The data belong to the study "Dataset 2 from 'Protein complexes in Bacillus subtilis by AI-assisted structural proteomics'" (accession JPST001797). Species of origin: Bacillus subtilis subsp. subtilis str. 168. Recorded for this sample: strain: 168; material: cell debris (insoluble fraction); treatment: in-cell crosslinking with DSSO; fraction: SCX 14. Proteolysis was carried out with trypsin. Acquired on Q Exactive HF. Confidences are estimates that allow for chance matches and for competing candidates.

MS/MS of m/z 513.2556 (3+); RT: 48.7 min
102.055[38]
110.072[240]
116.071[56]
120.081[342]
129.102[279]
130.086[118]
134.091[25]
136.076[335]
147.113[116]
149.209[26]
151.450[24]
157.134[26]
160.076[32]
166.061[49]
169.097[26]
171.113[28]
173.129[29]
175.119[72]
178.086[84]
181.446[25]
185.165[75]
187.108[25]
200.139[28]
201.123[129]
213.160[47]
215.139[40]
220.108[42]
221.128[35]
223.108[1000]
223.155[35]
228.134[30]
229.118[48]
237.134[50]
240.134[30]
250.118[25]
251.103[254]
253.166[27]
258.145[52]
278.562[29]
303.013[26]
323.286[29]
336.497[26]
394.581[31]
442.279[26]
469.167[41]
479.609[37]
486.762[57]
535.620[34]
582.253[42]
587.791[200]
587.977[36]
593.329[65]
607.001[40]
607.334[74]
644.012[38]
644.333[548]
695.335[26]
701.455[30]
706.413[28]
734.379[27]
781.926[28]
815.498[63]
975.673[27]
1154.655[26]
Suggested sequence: SYLSDEHIAFVEK (prob. 99%)
Mods: none; Precursor error: -0.7 ppm; Matched intensity: 70%; Bond coverage: 6 of 12; Organism: Bacillus subtilis; Precursor neutral mass: 1536.745 Da; Residues the ladder does not order: S1-Y2, S4-D5, E6-H7, A9-E12
Fragment ions:
102.055[38] Imm-E
110.072[240] Imm-H
116.071[56] ?
120.081[342] Imm-F
129.102[279] y1-H2O
130.086[118] y1-NH3
134.091[25] ?
136.076[335] Imm-Y
147.113[116] y1
149.209[26] ?
151.450[24] ?
157.134[26] ?
160.076[32] ?
166.061[49] ?
169.097[26] ?
171.113[28] ?
173.129[29] internal LS-CO
175.119[72] ?
178.086[84] ?
181.446[25] ?
185.165[75] ?
187.108[25] ?
200.139[28] ?
201.123[129] internal LS
213.160[47] ?
215.139[40] ?
220.108[42] ?
221.128[35] ?
223.108[1000] a2
223.155[35] ?
228.134[30] ?
229.118[48] internal VE
237.134[50] ?
240.134[30] ?
250.118[25] ?
251.103[254] b2
253.166[27] ?
258.145[52] y2-H2O
278.562[29] ?
303.013[26] ?
323.286[29] ?
336.497[26] ?
394.581[31] ?
442.279[26] ?
469.167[41] internal SDEH
479.609[37] ?
486.762[57] y8(2+)
535.620[34] ?
582.253[42] ?
587.791[200] y10(2+)
587.977[36] ?
593.329[65] y5
607.001[40] ?
607.334[74] ?
644.012[38] ?
644.333[548] y11(2+)
695.335[26] ?
701.455[30] ?
706.413[28] y6
734.379[27] ?
781.926[28] ?
815.498[63] ?
975.673[27] ?
1154.655[26] ?